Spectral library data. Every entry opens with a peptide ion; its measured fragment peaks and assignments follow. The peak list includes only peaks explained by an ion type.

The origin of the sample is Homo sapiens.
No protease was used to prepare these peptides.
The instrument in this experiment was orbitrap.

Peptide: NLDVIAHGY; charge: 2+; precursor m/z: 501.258
72.081 18 imm V
86.097 100 imm L/I
87.056 6 a1+
88.040 15 imm D
110.071 21 imm H
136.076 19 imm Y
182.081 10 y1+
195.087 3 internal HG
200.139 54 a2+
209.103 8 internal AH
211.107 5 b2-NH3+
215.102 3 internal DV
228.134 13 b2+
239.103 4 y2+
322.185 5 internal IAH
328.187 5 internal LDV
343.161 6 b3+
376.161 29 y3+
421.256 3 internal VIAH
447.198 13 y4+
560.278 8 y5+
659.352 8 y6+
774.374 18 y7+
Certainty: 0.99

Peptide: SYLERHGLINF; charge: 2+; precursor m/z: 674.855
102.055 2 imm E
110.071 2 imm H
120.081 17 imm F
136.076 11 imm Y
166.086 7 y1+
223.108 35 a2+
228.134 7 internal IN
243.135 1 internal LE
251.102 15 b2+
262.118 2 y2-H2O+
263.102 12 y2-NH3+
280.129 15 y2+
364.185 2 b3+
393.211 2 y3+
493.227 1 b4+
526.284 2 b9-H2O++
592.314 15 b10++
649.331 11 b5+
665.848 2 parent-H2O++
700.376 2 y6+
758.390 2 a6+
786.389 14 b6+
815.413 7 a7+
843.407 60 b7+
856.479 7 y7+
928.497 60 a8+
938.478 2 b8-H2O+
956.498 100 b8+
968.492 1 y8-NH3+
985.521 11 y8+
1041.579 37 a9+
1069.573 44 b9+
1081.577 1 y9-NH3+
1098.601 24 y9+
1155.630 5 a10+
1166.598 4 b10-NH3+
1183.615 2 b10+
1348.702 38 parent+
Certainty: 0.99

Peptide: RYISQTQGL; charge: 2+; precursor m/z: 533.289
74.060 17 imm T
84.045 28 imm Q-NH3
86.097 100 imm L/I
101.071 33 imm Q
132.102 44 y1+
136.076 20 imm Y
171.113 6 y2-H2O+
189.123 48 y2+
212.102 9 internal QT-H2O
216.097 7 internal SQ
230.113 18 internal QT
299.171 16 y3-H2O+
300.152 5 y3-NH3+
315.671 3 b5-H2O++
401.200 9 y4-NH3+
405.258 18 a3+
433.256 47 b3+
520.288 25 b4+
648.344 78 b5+
721.397 27 a6+
731.382 65 b6-H2O+
749.393 45 b6+
849.455 33 a7+
877.454 51 b7+
934.474 27 b8+
Certainty: 0.99

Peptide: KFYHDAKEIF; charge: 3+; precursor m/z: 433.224
102.055 4 imm E
110.072 27 imm H
120.081 100 imm F
136.076 19 imm Y
166.086 59 y1+
200.139 3 internal AK
253.094 6 internal HD
259.143 7 b2-NH3+
279.169 4 y2+
301.129 5 internal YH
329.182 3 internal AKE
337.649 8 b5-NH3++
437.211 5 b7-NH3++
439.234 4 b3+
444.209 8 internal DAKE
448.197 7 internal FYH
501.246 4 b8-H2O++
501.739 11 b8-NH3++
510.248 6 b8++
559.265 9 b4-NH3+
576.290 3 b4+
674.291 5 b5-NH3+
691.316 4 b5+
762.353 13 b6+
1001.485 5 b8-H2O+
1019.491 3 b8+
1297.652 56 parent+
Certainty: 0.99

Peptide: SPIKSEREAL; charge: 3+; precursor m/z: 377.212
84.045 12 imm E-H2O
84.082 19 imm K-NH3
86.097 100 imm L/I
102.055 7 imm E
132.102 24 y1+
157.097 22 a2+
183.149 33 internal PI-CO
185.091 11 b2+
211.144 8 internal PI
408.217 3 y7-NH3++
473.273 13 y8++
499.767 3 b9++
686.345 8 y6-H2O+
704.356 60 y6+
814.450 4 y7-H2O+
832.452 77 y7+
945.528 7 y8+
1042.585 81 y9+
Certainty: 0.99

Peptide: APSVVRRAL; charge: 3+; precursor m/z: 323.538
70.065 40 imm P
72.082 5 imm V
86.097 15 imm L/I
132.101 2 y1+
141.102 5 a2+
157.097 2 internal PS-CO
159.113 4 internal SV-CO
185.092 2 internal PS
187.108 2 internal SV
337.186 2 b4-H2O+
440.280 3 y8-H2O++
440.772 4 y8-NH3++
498.313 1 y4-NH3+
597.382 7 y5-NH3+
696.449 2 y6-NH3+
713.475 8 y6+
782.496 1 y7-H2O+
783.477 6 y7-NH3+
800.508 87 y7+
897.563 100 y8+
968.598 7 parent+
Certainty: 0.98